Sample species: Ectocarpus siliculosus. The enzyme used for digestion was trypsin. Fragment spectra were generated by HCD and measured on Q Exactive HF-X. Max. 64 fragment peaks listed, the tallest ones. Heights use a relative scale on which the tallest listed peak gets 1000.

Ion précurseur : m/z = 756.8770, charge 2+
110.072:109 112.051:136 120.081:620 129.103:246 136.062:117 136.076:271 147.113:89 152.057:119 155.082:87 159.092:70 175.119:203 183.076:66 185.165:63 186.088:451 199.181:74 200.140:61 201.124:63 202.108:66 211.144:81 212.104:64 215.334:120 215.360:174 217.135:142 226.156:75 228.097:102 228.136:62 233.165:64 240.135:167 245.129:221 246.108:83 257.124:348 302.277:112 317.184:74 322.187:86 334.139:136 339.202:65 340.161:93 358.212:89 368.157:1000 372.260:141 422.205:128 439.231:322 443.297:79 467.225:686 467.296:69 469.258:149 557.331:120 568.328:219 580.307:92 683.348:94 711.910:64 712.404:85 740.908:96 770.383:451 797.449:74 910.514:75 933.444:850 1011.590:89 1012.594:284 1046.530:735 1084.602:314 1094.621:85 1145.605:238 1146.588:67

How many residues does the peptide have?
Residue count: 13.

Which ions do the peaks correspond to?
[(175.119, "y(1) +R"), (322.187, "y(2) +F"), (469.258, "y(3) +F"), (568.328, "y(4) +V"), (683.348, "y(5) +D"), (770.383, "y(6) +S"), (933.444, "y(7) +Y"), (1046.530, "y(8) +L"), (1145.605, "y(9) +V"), (183.076, "b(2) +[Gln->pyro-Glu]-QA"), (368.157, "b(4) +GQ"), (467.225, "b(5) +V"), (580.307, "b(6) +L"), (155.082, "a(2)"), (212.104, "a(3)"), (340.161, "a(4)"), (439.231, "a(5)"), (186.088, "internal GQ"), (200.140, "internal QV-CO"), (228.136, "internal QV"), (257.124, "internal AGQ"), (120.081, "Imm-F"), (136.076, "Imm-Y")]

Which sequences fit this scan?
1) [Gln->pyro-Glu]-QAGQVLYSDVFFR (99%)
Another precursor seems to contribute: TSGVLWDESSLFDYLLAPKK, charge 3, m/z 757.06; its peaks: y(1) 147.113, b(3) 246.108, y(3) 372.260, y(4) 443.297, y(9) 1094.621